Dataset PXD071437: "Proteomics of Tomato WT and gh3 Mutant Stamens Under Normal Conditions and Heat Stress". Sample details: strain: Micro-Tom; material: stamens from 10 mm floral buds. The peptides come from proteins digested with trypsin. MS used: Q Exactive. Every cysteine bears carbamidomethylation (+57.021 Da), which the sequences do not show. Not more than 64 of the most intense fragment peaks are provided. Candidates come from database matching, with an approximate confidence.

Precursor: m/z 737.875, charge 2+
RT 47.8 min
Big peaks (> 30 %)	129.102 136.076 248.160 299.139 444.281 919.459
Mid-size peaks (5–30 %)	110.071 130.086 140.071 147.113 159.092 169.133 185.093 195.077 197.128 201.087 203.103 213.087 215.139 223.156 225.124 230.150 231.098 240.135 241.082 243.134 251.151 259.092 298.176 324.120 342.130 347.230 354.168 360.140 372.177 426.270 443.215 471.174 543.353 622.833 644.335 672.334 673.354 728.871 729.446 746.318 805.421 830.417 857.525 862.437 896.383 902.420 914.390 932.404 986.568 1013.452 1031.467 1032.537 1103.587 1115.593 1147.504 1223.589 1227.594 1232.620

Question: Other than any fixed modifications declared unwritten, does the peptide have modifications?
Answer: No, nothing to report.

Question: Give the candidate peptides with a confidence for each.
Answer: ETEEEKWVPVTK [secure, 99%]

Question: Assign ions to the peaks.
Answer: y4 (444.281), y2 (248.160), y1-H2O (129.102), b8 (1031.467), y1 (147.113), precursor-H2O 2+ (728.871), b7 (932.404), int VP (197.128), b7-H2O (914.390), y2-H2O (230.150), int PVT (298.176), y7 (857.525), int EE (259.092), b8-H2O (1013.452), y5 (543.353), y1-NH3 (130.086), b3-H2O (342.130), b2-H2O (213.087), y8 (986.568), b2 (231.098), int VP-CO (169.133), y11 2+ (673.354), a2 (203.103), int EE-H2O (241.082), b4-H2O (471.174), y10 2+ (622.833), b10 (1227.594), b6 (746.318), y3 (347.230), b3 (360.140), W immonium (159.092), y4-H2O (426.270)